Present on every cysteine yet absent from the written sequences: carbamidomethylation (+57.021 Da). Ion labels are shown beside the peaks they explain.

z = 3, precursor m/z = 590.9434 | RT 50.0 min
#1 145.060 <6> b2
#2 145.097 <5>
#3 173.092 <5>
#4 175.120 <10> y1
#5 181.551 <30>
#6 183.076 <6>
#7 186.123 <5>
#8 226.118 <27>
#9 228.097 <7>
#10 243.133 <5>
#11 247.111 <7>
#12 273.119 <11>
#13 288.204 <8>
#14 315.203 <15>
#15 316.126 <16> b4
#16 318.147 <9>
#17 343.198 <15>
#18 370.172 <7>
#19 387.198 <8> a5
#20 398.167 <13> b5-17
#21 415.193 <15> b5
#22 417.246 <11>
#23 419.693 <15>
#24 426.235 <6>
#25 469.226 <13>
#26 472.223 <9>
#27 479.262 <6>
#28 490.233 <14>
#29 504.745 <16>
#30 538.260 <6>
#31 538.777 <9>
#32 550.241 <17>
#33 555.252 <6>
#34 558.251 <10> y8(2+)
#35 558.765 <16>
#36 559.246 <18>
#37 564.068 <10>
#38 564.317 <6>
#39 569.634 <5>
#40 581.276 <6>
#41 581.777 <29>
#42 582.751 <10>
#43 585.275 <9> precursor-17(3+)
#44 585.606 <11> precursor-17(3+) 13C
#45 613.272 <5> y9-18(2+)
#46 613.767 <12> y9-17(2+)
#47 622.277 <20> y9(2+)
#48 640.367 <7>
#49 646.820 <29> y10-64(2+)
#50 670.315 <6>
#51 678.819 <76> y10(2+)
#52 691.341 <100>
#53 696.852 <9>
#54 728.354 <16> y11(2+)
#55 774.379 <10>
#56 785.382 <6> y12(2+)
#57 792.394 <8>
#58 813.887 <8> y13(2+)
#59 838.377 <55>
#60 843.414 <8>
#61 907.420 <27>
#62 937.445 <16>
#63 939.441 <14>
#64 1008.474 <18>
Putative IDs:
* SGGNVLQM(ox)M(ox)YEKPER - 0.99
Elemental formula: C73H119N21O26S2; From protein: Deoxycytidine kinase (Dck, P43346); Position in protein: 77-91; Taxon: Mus musculus; Neutral mass: 1769.808 Da; Order not shown by the fragments: S1-G2, M8-E14
Looks chimeric with: ATAVM(ox)PDGQFK, 2+, precursor 590.79. Ions: b2 173.092, b4 343.198, y4 479.262, b5 490.233, y6 691.341, y7 838.377, y8 937.445

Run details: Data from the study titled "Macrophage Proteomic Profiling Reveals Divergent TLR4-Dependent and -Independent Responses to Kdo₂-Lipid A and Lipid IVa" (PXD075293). Organism(s): Mus musculus. Experimental condition: strain: immortalized bone-marrow-derived macrophages (iBMDM); material: cells; genotype: wild type; treatment: Pam3CSK4 priming then transfected Kdo2-lipid A (double stimulation); time: 6 h priming then 24 h transfection. The enzyme used for digestion was trypsin. Peptides were fragmented with HCD and the spectra were recorded on LTQ Orbitrap Elite.